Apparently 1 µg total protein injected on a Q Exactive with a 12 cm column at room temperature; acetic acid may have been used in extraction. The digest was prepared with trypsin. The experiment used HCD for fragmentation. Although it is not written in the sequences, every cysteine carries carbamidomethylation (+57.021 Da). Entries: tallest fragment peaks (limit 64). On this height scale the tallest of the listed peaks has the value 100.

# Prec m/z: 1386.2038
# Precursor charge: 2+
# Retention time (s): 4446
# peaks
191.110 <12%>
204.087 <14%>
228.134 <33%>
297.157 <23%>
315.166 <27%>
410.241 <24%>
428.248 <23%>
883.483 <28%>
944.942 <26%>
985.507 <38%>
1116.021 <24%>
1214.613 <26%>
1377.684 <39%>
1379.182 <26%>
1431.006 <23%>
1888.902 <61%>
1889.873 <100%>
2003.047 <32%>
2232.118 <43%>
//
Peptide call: VQSLLN[Deamidated]NIPFSSQEIDRFESVYGK
Probability correct: 0.30
Could also be: VQSLLNN[Deamidated]IPFSSQEIDRFESVYGK 0.10
The peaks do not settle the modification site.
Neutral mass: 2770.393 Da
Assigned peaks under the best match: 1888.902 is y16; 1377.684 is p-NH3^2; 985.507 is y8; 228.134 is b2; 883.483 is b8; 315.166 is b3; 944.942 is y16^2; 1116.021 is y19^2; 410.241 is b4-H2O; 297.157 is b3-H2O; 428.248 is b4